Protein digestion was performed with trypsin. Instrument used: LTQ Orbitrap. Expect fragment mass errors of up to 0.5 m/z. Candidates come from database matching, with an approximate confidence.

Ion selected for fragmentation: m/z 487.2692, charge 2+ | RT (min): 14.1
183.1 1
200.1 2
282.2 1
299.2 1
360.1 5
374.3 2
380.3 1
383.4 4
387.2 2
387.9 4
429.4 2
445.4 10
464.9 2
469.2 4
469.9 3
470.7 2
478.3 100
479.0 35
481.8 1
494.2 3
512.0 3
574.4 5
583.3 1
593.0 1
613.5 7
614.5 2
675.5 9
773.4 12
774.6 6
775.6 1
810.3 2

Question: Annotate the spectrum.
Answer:
374.3	y3 +NLK
445.4	y4 +A
574.4	y5 +E
675.5	y6 +T
387.9	y7 2+ +V
200.1	b2 +QA
383.4	b4-NH3
478.3	parent-H2O 2+

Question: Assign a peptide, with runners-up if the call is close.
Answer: QAVTEANLK
Match confidence: secure

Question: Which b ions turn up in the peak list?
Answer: b2.

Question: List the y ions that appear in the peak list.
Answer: y3, y4, y5, y6 and y7.

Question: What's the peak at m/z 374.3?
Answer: m/z 374.3 represents y3, namely the last 3 residues (NLK), charge 1+.